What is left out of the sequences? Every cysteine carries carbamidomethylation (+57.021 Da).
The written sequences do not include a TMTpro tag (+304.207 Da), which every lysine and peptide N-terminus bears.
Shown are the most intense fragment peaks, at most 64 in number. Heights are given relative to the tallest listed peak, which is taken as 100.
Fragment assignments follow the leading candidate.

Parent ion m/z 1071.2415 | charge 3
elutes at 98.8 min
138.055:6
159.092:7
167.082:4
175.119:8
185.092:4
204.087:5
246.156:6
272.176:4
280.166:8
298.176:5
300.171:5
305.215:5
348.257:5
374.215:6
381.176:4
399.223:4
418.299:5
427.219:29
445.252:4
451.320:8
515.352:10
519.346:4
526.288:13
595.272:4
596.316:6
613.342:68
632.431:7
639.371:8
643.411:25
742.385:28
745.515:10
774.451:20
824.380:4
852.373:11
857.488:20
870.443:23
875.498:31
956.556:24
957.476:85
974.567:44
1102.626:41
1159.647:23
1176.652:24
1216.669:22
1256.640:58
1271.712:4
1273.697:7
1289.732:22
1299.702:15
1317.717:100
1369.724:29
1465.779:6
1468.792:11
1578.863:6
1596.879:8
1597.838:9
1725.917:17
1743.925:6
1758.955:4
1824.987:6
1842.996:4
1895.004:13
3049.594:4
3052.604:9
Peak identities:
175.119	y1
246.156	y2
374.215	y3
445.252	y4
613.342	y6
742.385	y7
870.443	y8
957.476	y9
1256.640	y11
1369.724	y12
1468.792	y13
1597.838	y14
1895.004	y17
515.352	b2
643.411	b3
774.451	b4
875.498	b5
974.567	b6
1102.626	b7
1159.647	b8
1216.669	b9
1317.717	b10
1743.925	b14
1842.996	b15
596.316	y6-NH3
857.488	b5-H2O
956.556	b6-H2O
1299.702	b10-H2O
1596.879	b13-H2O
1725.917	b14-H2O
1824.987	b15-H2O
167.082	int PS-H2O
185.092	int PS
272.176	int LW-CO
280.166	int PSL-H2O
298.176	int PSL
300.171	int LW
399.223	int TPSL
427.219	int PSLE
526.288	int PSLEV
639.371	int PSLEVL
159.092	imm(W)
305.215	whole tag
Shortlist: {"PLQMTVQGGTPSLEVLWLSQEPAAQAR": "highly likely, 90%", "LPQMTVQGGTPSLEVLWLSQEPAAQAR": "less likely, 5%"}
Two adjacent residues could be the other way round.
Modifications: only the fixed ones | Elemental formula: C136[13C]7H232N36[15N]2O43S | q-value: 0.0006 | Neutral mass: 3210.703 Da | Residues whose order the peaks leave open: P1-L2, P11-L13, W17-L18, P22-A23

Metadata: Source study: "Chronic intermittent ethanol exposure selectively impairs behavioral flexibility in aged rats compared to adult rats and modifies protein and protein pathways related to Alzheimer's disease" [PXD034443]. The sample analysed here came from Rattus norvegicus. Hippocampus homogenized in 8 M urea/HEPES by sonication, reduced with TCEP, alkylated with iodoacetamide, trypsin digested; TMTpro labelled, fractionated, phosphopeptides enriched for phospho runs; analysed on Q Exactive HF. The sample: material: hippocampus; time: aged (70 weeks old at start); tmt mix: ethanol gavage and water gavage rats; fraction: 12. Proteins were cut into peptides with trypsin. Acquisition was done on Q Exactive HF.